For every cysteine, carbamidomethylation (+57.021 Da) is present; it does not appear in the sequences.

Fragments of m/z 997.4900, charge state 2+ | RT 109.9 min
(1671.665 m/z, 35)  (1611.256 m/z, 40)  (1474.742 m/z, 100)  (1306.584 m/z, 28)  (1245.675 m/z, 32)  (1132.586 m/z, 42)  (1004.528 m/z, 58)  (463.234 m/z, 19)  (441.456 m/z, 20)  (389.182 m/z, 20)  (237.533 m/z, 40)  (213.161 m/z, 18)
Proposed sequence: FDTGVDNLQTQVTEALDK
Est. probability: 0.60
Other contenders: something else (confidence 0.40)
Ions assigned: 1004.53 (y9), 1132.59 (y10), 1245.68 (y11), 1474.74 (y13)

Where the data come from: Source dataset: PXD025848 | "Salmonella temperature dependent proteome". The sample originates from Salmonella enterica subsp. enterica serovar Typhimurium str. 14028S. Digestion protease: trypsin. Instrument: Q Exactive.